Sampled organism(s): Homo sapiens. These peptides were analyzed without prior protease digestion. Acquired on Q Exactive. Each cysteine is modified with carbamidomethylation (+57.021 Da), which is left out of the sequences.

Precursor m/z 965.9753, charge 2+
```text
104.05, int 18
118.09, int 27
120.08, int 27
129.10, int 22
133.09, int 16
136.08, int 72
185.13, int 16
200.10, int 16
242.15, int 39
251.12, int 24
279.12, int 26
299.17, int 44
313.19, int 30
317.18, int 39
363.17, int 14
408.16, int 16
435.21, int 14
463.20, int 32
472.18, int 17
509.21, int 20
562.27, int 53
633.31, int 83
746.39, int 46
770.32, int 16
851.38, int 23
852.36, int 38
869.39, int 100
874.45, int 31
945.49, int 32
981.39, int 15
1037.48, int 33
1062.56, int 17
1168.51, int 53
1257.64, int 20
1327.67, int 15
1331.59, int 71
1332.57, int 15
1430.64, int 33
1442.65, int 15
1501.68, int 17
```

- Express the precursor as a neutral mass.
  1929.936 Da, i.e. (m/z − 1.00728) × 2.

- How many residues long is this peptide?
  17 residues long.

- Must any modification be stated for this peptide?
  None.

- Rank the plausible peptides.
  MFETFNVPAMYVAIQAV [very strong]

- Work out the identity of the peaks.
  104.05 imm(M), 118.09 y1+, 120.08 imm(F), 136.08 imm(Y), 185.13 internal AI, 200.10 internal QA, 242.15 internal IQ, 251.12 a2+, 279.12 b2+, 299.17 y3-H2O+, 313.19 internal AIQ, 317.18 y3+, 363.17 internal TFN, 408.16 b3+, 463.20 internal PAMY, 509.21 b4+, 562.27 internal PAMYV, 633.31 internal PAMYVA, 770.32 b6+, 851.38 b7-H2O+, 852.36 b7-NH3+, 869.39 b7+, 1037.48 b9+, 1062.56 y10+, 1168.51 b10+, 1331.59 b11+, 1430.64 b12+, 1501.68 b13+

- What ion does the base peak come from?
  The ion observed at m/z 869.39 is b7+. It represents the first 7 residues (MFETFNV), charge 1+.